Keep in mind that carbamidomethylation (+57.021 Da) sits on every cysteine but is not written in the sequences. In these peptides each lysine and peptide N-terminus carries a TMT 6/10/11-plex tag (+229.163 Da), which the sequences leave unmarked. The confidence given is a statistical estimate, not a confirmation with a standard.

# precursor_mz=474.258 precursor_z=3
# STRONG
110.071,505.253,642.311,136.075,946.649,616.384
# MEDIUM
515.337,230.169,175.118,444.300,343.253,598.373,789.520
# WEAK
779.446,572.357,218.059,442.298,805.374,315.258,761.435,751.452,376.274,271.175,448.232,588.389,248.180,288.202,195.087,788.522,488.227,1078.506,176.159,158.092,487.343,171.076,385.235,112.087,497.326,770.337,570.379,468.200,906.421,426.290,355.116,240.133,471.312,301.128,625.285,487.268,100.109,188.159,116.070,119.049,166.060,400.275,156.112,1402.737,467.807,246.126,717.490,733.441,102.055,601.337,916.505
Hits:
* ITATYHGCIR [99%]
Modifications: only the fixed ones
Chemical formula: C59[13C]4H102N17[15N]O17S
Cleavages seen: 9 of 9
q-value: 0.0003
Measured neutral mass: 1419.752 Da
What each peak is: 110.071 imm. H | 112.087 imm. R-NH3 | 136.075 imm. Y | 158.092 y1-NH3 | 175.118 y1 | 195.087 internal HG | 218.059 internal GC | 230.169 intact tag | 271.175 y2-NH3 | 288.202 y2 | 301.128 internal YH | 315.258 a1 | 343.253 b1 | 355.116 internal HGC | 426.290 b2-H2O | 444.300 b2 | 448.232 y3 | 468.200 internal HGCI | 487.268 b7++ | 487.343 a3 | 488.227 y4-NH3 | 497.326 b3-H2O | 505.253 y4 | 515.337 b3 | 588.389 a4 | 598.373 b4-H2O | 616.384 b4 | 625.285 y5-NH3 | 642.311 y5 | 751.452 a5 | 761.435 b5-H2O | 779.446 b5 | 805.374 y6 | 906.421 y7 | 916.505 b6 | 1078.506 y9

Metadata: Derived from Nematostella vectensis. The digesting enzyme was trypsin. MS/MS acquired on Q Exactive.